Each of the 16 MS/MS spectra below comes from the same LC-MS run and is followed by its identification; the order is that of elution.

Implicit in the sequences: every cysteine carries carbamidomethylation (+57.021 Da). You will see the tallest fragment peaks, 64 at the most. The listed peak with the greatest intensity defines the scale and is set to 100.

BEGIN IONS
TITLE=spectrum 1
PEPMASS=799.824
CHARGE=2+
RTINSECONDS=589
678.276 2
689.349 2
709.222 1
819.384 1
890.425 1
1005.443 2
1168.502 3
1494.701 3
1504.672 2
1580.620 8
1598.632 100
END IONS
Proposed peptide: EDADYDAEEEEKR 90%
Modified residues: none
Theoretical neutral mass: 1597.6380 Da
Bond coverage: 4 of 12
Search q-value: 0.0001
From protein: Vacuolar protein sorting-associated protein (PDIGIT_LOCUS3501, A0A9W4U7I2)
Matched peaks: 819.384 = y_6+ | 890.425 = y_7+ | 1005.443 = y_8+ | 1168.502 = y_9+ | 709.222 = b_6+ | 1598.632 = p+

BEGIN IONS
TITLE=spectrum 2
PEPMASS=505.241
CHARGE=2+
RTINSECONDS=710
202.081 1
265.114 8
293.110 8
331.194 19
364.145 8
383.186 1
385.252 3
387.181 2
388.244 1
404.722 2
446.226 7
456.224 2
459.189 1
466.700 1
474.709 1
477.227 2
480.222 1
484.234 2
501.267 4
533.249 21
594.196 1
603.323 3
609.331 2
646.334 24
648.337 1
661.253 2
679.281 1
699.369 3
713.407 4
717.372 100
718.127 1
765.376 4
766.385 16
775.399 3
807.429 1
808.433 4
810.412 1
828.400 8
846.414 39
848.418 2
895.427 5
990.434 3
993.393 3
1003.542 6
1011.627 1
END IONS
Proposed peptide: YEALSDPSK 99%
Modified residues: none
Theoretical neutral mass: 1008.4764 Da
Bond coverage: 6 of 8
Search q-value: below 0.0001
From protein: Histidine kinase/HSP90-like ATPase domain-containing protein (PDIGIT_LOCUS8746, A0A9W4XS87)
Matched peaks: 331.194 = y_3+ | 446.226 = y_4+ | 533.249 = y_5+ | 646.334 = y_6+ | 717.372 = y_7+ | 846.414 = y_8+ | 293.110 = b_2+ | 364.145 = b_3+ | 477.227 = b_4+ | 679.281 = b_6+ | 699.369 = y_7-H2O+ | 828.400 = y_8-H2O+ | 265.114 = a_2+ | 387.181 = internal ALSD

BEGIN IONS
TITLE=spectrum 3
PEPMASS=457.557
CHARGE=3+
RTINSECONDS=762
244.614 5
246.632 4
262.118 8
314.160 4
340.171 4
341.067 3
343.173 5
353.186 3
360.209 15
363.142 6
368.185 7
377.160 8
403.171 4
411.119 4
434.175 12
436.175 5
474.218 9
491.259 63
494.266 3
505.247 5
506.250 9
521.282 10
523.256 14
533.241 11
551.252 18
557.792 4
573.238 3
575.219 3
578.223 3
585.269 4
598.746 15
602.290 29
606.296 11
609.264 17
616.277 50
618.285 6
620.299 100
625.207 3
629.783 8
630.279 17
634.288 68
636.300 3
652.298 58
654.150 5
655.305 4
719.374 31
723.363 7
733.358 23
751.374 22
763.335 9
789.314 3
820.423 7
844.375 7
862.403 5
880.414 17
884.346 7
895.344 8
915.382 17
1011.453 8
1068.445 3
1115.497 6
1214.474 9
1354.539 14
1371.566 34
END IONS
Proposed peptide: EQHGVTVEMVNK 90%
Modified residues: none
Theoretical neutral mass: 1369.6660 Da
Bond coverage: 5 of 11
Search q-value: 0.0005
From protein: Eukaryotic translation initiation factor 3 subunit E (INT6, A0A9W4UKV9)
Matched peaks: 491.259 = y_4+ | 620.299 = y_5+ | 719.374 = y_6+ | 820.423 = y_7+ | 551.252 = b_5+ | 652.298 = b_6+ | 751.374 = b_7+ | 880.414 = b_8+ | 1011.453 = b_9+ | 602.290 = y_5-H2O+ | 377.160 = b_3-H2O+ | 434.175 = b_4-H2O+ | 533.241 = b_5-H2O+ | 634.288 = b_6-H2O+ | 733.358 = b_7-H2O+ | 862.403 = b_8-H2O+

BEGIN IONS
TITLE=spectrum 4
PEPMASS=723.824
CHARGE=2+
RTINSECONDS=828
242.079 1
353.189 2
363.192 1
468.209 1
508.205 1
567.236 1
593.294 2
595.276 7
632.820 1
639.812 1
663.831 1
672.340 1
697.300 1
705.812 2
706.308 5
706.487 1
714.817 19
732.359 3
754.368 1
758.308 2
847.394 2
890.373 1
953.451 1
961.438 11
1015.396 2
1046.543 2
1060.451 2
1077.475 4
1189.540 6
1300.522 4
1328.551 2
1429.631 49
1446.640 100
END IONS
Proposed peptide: EQLDNDHYGLDK 99%
Modified residues: none
Theoretical neutral mass: 1445.6423 Da
Bond coverage: 6 of 11
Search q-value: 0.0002
From protein: Lon protease homolog 2, peroxisomal (PDIGIT_LOCUS15473, A0A9W4UXL3)
Matched peaks: 732.359 = y_6+ | 847.394 = y_7+ | 961.438 = y_8+ | 1189.540 = y_10+ | 595.276 = y_10++ | 1015.396 = b_8+ | 508.205 = b_8++ | 1300.522 = b_11+ | 353.189 = b_3-H2O+ | 468.209 = b_4-H2O+ | 714.817 = p-H2O++ | 1446.640 = p+

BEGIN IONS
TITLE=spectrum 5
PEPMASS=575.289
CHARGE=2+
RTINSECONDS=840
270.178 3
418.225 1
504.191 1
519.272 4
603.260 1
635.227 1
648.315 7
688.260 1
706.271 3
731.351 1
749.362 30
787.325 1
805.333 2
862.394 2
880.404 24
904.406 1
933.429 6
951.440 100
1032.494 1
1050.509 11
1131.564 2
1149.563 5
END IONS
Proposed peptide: VVAMTETGDVK 99%
Modified residues: none
Theoretical neutral mass: 1148.5747 Da
Bond coverage: 8 of 10
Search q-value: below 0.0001
From protein: Translation initiation factor 5A-like N-terminal domain-containing protein (PDIGIT_LOCUS13997, A0A9W4UTE0)
Matched peaks: 418.225 = y_4+ | 519.272 = y_5+ | 648.315 = y_6+ | 749.362 = y_7+ | 880.404 = y_8+ | 951.440 = y_9+ | 1050.509 = y_10+ | 270.178 = b_3+ | 904.406 = b_9+ | 731.351 = y_7-H2O+ | 862.394 = y_8-H2O+ | 933.429 = y_9-H2O+ | 1032.494 = y_10-H2O+

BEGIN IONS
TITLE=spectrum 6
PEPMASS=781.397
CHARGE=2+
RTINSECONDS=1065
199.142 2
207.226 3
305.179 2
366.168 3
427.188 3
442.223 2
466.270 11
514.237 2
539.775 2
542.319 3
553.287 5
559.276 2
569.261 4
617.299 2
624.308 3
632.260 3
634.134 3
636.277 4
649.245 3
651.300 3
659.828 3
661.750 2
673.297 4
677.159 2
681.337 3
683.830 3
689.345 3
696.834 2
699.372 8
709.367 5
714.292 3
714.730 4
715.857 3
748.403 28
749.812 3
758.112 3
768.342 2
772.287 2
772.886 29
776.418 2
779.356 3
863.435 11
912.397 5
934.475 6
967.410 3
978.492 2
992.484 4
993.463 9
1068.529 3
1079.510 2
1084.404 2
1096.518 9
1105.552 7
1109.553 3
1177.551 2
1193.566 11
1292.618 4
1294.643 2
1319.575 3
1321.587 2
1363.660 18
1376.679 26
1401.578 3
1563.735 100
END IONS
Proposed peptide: VVAVDGSASAVATEGTK 99%
Modified residues: none
Theoretical neutral mass: 1560.7995 Da
Bond coverage: 8 of 16
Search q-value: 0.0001
From protein: Uncharacterized protein (PDIGIT_LOCUS10866, A0A9W4UMU4)
Matched peaks: 305.179 = y_3+ | 776.418 = y_8+ | 863.435 = y_9+ | 934.475 = y_10+ | 539.775 = y_12++ | 1193.566 = y_13+ | 1292.618 = y_14+ | 1363.660 = y_15+ | 199.142 = b_2+ | 699.372 = b_8+ | 466.270 = b_5-H2O+ | 772.886 = p-NH3++

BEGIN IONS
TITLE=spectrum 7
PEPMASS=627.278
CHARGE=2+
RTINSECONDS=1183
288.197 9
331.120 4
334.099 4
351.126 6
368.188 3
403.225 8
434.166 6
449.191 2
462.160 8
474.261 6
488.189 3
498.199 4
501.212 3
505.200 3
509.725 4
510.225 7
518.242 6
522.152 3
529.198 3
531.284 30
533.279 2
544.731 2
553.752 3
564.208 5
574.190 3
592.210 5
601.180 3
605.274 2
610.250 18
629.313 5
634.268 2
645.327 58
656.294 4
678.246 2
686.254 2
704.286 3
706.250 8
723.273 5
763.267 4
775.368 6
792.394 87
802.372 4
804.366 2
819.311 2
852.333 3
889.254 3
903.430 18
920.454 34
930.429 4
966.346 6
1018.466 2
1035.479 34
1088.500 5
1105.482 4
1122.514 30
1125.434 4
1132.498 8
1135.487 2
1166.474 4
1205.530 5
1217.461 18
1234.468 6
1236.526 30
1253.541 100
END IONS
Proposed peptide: MSDQFNGADLR 99%
Modified residues: none
Theoretical neutral mass: 1252.5506 Da
Bond coverage: 9 of 10
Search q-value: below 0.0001
From protein: AAA+ ATPase domain-containing protein (PDIGIT_LOCUS14798, A0A9W4XRI9)
Matched peaks: 288.197 = y_2+ | 403.225 = y_3+ | 474.261 = y_4+ | 531.284 = y_5+ | 645.327 = y_6+ | 792.394 = y_7+ | 920.454 = y_8+ | 1035.479 = y_9+ | 518.242 = y_9++ | 1122.514 = y_10+ | 334.099 = b_3+ | 462.160 = b_4+ | 723.273 = b_6+ | 966.346 = b_9+ | 775.368 = y_7-NH3+ | 903.430 = y_8-NH3+ | 1018.466 = y_9-NH3+ | 509.725 = y_9-NH3++ | 1105.482 = y_10-NH3+ | 592.210 = b_5-NH3+ | 706.250 = b_6-NH3+ | 763.267 = b_7-NH3+ | 434.166 = a_4+ | 1253.541 = p+ | 331.120 = internal SDQ | 505.200 = internal DQFN

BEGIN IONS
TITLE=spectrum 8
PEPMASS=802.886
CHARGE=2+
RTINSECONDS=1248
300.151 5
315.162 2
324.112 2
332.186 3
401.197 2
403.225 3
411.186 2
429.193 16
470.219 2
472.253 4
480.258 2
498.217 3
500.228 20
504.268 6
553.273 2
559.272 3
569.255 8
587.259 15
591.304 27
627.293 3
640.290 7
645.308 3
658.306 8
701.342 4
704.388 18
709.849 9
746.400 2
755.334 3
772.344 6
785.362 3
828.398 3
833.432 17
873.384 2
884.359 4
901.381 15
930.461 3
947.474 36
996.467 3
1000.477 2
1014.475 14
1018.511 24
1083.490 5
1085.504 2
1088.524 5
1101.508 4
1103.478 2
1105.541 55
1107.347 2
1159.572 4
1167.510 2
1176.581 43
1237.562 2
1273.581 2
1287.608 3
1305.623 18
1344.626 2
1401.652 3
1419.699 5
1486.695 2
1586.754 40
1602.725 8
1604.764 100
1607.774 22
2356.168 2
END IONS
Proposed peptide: ADLEASANELSTAQGK 99%
Modified residues: none
Theoretical neutral mass: 1603.7689 Da
Bond coverage: 13 of 15
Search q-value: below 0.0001
From protein: Uncharacterized protein (PDIGIT_LOCUS7175, A0A9W4UFV2)
Matched peaks: 332.186 = y_3+ | 403.225 = y_4+ | 504.268 = y_5+ | 591.304 = y_6+ | 704.388 = y_7+ | 833.432 = y_8+ | 947.474 = y_9+ | 1018.511 = y_10+ | 1105.541 = y_11+ | 553.273 = y_11++ | 1176.581 = y_12+ | 1305.623 = y_13+ | 709.849 = y_14++ | 300.151 = b_3+ | 429.193 = b_4+ | 500.228 = b_5+ | 587.259 = b_6+ | 658.306 = b_7+ | 772.344 = b_8+ | 901.381 = b_9+ | 1014.475 = b_10+ | 1101.508 = b_11+ | 1273.581 = b_13+ | 1401.652 = b_14+ | 315.162 = y_3-NH3+ | 930.461 = y_9-NH3+ | 1088.524 = y_11-NH3+ | 1159.572 = y_12-NH3+ | 1287.608 = y_13-H2O+ | 701.342 = y_14-NH3++ | 411.186 = b_4-H2O+ | 569.255 = b_6-H2O+ | 640.290 = b_7-H2O+ | 884.359 = b_9-NH3+ | 996.467 = b_10-H2O+ | 1083.490 = b_11-H2O+ | 401.197 = a_4+ | 559.272 = a_6+ | 873.384 = a_9+ | 1604.764 = p+

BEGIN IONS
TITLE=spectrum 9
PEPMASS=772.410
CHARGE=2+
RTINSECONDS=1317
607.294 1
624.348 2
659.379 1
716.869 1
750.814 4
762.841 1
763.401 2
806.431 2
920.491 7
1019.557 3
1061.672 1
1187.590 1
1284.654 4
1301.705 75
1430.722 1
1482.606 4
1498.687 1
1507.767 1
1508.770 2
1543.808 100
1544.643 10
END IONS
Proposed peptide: LEPNAVNFEINKR 90%
Modified residues: none
Theoretical neutral mass: 1542.8154 Da
Bond coverage: 5 of 12
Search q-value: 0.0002
From protein: HMG box domain-containing protein (PDIGIT_LOCUS12421, A0A9W4UPV2)
Matched peaks: 659.379 = y_5+ | 920.491 = y_7+ | 1019.557 = y_8+ | 1301.705 = y_11+ | 1430.722 = y_12+ | 1284.654 = y_11-NH3+ | 763.401 = p-H2O++ | 1543.808 = p+

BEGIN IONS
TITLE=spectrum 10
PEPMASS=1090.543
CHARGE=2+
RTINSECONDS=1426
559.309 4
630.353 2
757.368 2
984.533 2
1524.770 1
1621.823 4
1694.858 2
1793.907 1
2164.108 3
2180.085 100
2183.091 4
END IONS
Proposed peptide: ADSITAPTPQNTPANAAPISSR 90%
Modified residues: none
Theoretical neutral mass: 2179.0869 Da
Bond coverage: 5 of 21
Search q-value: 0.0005
From protein: Nucleosome assembly protein (PDIGIT_LOCUS6380, A0A9W4UE43)
Matched peaks: 630.353 = y_6+ | 1524.770 = y_15+ | 1621.823 = y_16+ | 1793.907 = y_18+ | 757.368 = b_8+ | 2180.085 = p+

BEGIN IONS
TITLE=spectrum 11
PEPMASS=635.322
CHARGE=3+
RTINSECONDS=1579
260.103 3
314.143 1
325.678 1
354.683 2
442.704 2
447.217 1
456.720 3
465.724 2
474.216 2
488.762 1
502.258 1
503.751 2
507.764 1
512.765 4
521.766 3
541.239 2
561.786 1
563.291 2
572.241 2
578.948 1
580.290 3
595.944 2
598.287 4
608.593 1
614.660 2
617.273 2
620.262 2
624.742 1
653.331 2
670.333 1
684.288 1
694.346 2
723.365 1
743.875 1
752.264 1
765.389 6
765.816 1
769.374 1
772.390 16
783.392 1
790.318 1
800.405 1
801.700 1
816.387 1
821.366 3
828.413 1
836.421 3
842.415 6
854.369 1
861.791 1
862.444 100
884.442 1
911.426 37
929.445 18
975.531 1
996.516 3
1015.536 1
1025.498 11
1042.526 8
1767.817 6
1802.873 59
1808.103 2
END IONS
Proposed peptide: ARPTDGPFSIPTTDTTVK 90%
Modified residues: none
Theoretical neutral mass: 1902.9687 Da
Bond coverage: 6 of 17
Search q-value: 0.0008
From protein: Uncharacterized protein (PDIGIT_LOCUS13086, A0A9W4XYL3)
Matched peaks: 563.291 = y_5+ | 765.389 = y_7+ | 862.444 = y_8+ | 975.531 = y_9+ | 598.287 = b_6+ | 842.415 = b_8+ | 929.445 = b_9+ | 1042.526 = b_10+ | 521.766 = b_10++ | 580.290 = b_6-H2O+ | 911.426 = b_9-H2O+ | 456.720 = b_9-NH3++ | 1025.498 = b_10-NH3+ | 512.765 = b_10-H2O++ | 561.786 = b_11-NH3++ | 617.273 = internal PTTDTT

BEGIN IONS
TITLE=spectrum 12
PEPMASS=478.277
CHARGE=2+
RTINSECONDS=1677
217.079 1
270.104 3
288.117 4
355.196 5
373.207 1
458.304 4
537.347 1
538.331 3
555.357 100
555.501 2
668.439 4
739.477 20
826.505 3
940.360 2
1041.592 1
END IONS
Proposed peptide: ESAIPGLLR 99%
Modified residues: none
Theoretical neutral mass: 954.5498 Da
Bond coverage: 5 of 8
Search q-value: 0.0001
From protein: non-specific serine/threonine protein kinase (PDIGIT_LOCUS1161, A0A9W4U5P3)
Matched peaks: 458.304 = y_4+ | 555.357 = y_5+ | 668.439 = y_6+ | 739.477 = y_7+ | 826.505 = y_8+ | 217.079 = b_2+ | 288.117 = b_3+ | 538.331 = y_5-NH3+ | 270.104 = b_3-H2O+

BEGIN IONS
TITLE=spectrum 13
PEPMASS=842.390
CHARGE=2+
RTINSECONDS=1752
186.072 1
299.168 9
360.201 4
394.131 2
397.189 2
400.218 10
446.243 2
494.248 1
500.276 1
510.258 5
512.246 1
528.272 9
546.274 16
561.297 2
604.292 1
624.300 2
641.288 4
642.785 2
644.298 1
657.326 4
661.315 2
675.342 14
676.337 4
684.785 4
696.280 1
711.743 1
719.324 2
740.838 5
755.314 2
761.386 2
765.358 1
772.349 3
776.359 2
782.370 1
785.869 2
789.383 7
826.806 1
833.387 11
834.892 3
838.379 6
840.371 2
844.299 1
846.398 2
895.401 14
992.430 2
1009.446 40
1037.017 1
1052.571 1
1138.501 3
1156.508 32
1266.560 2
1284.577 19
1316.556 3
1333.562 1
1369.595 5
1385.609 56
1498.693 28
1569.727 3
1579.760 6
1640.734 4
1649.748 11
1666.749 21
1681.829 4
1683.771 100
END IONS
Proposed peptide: NAITQFNGYEWQGR 99%
Modified residues: none
Theoretical neutral mass: 1682.7801 Da
Bond coverage: 10 of 13
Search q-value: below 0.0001
From protein: RRM domain-containing protein (PDIGIT_LOCUS8314, A0A9W4UFY6)
Matched peaks: 360.201 = y_3+ | 546.274 = y_4+ | 838.379 = y_6+ | 895.401 = y_7+ | 1009.446 = y_8+ | 1156.508 = y_9+ | 1284.577 = y_10+ | 642.785 = y_10++ | 1385.609 = y_11+ | 1498.693 = y_12+ | 1569.727 = y_13+ | 299.168 = b_3+ | 400.218 = b_4+ | 528.272 = b_5+ | 675.342 = b_6+ | 789.383 = b_7+ | 846.398 = b_8+ | 1138.501 = b_10+ | 1266.560 = y_10-H2O+ | 684.785 = y_11-NH3++ | 740.838 = y_12-H2O++ | 776.359 = y_13-H2O++ | 510.258 = b_5-H2O+ | 657.326 = b_6-H2O+ | 772.349 = b_7-NH3+ | 992.430 = b_9-NH3+ | 500.276 = a_5+ | 761.386 = a_7+ | 833.387 = p-H2O++ | 1683.771 = p+

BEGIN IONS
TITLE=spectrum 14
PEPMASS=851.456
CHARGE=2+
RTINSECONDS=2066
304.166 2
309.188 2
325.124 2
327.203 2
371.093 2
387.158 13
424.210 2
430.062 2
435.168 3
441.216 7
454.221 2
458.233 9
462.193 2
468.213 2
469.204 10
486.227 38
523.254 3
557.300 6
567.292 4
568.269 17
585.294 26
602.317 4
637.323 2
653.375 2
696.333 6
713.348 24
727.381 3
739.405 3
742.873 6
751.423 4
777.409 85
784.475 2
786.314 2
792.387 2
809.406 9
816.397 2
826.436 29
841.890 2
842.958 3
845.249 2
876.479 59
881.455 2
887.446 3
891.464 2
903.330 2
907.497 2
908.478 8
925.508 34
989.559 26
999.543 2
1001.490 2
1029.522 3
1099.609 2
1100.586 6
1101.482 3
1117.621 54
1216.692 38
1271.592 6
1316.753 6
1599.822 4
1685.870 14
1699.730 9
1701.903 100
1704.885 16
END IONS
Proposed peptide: SNANVVQIVPFDSAIK 90%
Modified residues: none
Theoretical neutral mass: 1700.9097 Da
Bond coverage: 6 of 15
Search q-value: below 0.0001
From protein: Calcium-transporting ATPase (PDIGIT_LOCUS1815, A0A9W4XQC6)
Matched peaks: 777.409 = y_7+ | 876.479 = y_8+ | 989.559 = y_9+ | 1117.621 = y_10+ | 1216.692 = y_11+ | 387.158 = b_4+ | 486.227 = b_5+ | 585.294 = b_6+ | 713.348 = b_7+ | 826.436 = b_8+ | 925.508 = b_9+ | 1099.609 = y_10-H2O+ | 1100.586 = y_10-NH3+ | 468.213 = b_5-H2O+ | 469.204 = b_5-NH3+ | 567.292 = b_6-H2O+ | 568.269 = b_6-NH3+ | 696.333 = b_7-NH3+ | 809.406 = b_8-NH3+ | 907.497 = b_9-H2O+ | 908.478 = b_9-NH3+ | 458.233 = a_5+ | 557.300 = a_6+ | 842.958 = p-NH3++ | 1701.903 = p+ | 327.203 = internal VVQ

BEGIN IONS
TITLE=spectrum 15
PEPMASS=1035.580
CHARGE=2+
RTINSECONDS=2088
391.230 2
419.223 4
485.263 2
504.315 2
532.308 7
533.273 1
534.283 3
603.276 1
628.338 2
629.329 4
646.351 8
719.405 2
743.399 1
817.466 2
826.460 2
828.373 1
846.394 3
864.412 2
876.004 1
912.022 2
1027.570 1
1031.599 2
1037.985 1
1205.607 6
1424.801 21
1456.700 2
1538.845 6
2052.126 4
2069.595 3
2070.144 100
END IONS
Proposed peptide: FTAVINPPQATIVAIGTTQK 90%
Modified residues: none
Theoretical neutral mass: 2069.1521 Da
Bond coverage: 8 of 19
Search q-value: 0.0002
From protein: Acetyltransferase component of pyruvate dehydrogenase complex (PDIGIT_LOCUS283, A0A9W4U2Q0)
Matched peaks: 534.283 = y_5+ | 817.466 = y_8+ | 1031.599 = y_10+ | 1424.801 = y_14+ | 1538.845 = y_15+ | 826.460 = y_16++ | 876.004 = y_17++ | 419.223 = b_4+ | 532.308 = b_5+ | 646.351 = b_6+ | 743.399 = b_7+ | 628.338 = b_6-H2O+ | 629.329 = b_6-NH3+ | 391.230 = a_4+ | 504.315 = a_5+ | 2070.144 = p+

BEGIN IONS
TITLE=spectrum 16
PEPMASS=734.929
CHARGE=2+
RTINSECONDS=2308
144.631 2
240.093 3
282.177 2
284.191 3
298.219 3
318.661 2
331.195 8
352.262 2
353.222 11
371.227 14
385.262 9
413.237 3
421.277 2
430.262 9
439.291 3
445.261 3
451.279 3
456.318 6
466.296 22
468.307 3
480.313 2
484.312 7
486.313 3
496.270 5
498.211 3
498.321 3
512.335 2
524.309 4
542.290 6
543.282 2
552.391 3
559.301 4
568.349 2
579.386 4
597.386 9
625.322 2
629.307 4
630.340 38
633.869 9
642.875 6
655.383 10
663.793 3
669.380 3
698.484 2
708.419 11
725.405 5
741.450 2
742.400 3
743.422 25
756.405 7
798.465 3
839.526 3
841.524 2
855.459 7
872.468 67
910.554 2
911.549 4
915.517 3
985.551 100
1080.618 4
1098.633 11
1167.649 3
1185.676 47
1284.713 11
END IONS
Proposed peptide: ALVSLIELAEVSPK 99%
Modified residues: none
Theoretical neutral mass: 1467.8548 Da
Bond coverage: 10 of 13
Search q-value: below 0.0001
From protein: TOG domain-containing protein (PDIGIT_LOCUS11610, A0A9W4XXU1)
Matched peaks: 331.195 = y_3+ | 430.262 = y_4+ | 559.301 = y_5+ | 630.340 = y_6+ | 743.422 = y_7+ | 872.468 = y_8+ | 985.551 = y_9+ | 1098.633 = y_10+ | 1185.676 = y_11+ | 1284.713 = y_12+ | 642.875 = y_12++ | 284.191 = b_3+ | 371.227 = b_4+ | 484.312 = b_5+ | 597.386 = b_6+ | 839.526 = b_8+ | 910.554 = b_9+ | 413.237 = y_4-NH3+ | 725.405 = y_7-H2O+ | 1080.618 = y_10-H2O+ | 1167.649 = y_11-H2O+ | 633.869 = y_12-H2O++ | 353.222 = b_4-H2O+ | 466.296 = b_5-H2O+ | 579.386 = b_6-H2O+ | 708.419 = b_7-H2O+ | 456.318 = a_5+

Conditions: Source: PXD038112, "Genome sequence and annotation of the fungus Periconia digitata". In terms of species, the sample is from Periconia digitata. The sample: strain: Y3 (CNCM I-4278); material: mycelium. Cleaved with trypsin. For these measurements the instrument was timsTOF Pro.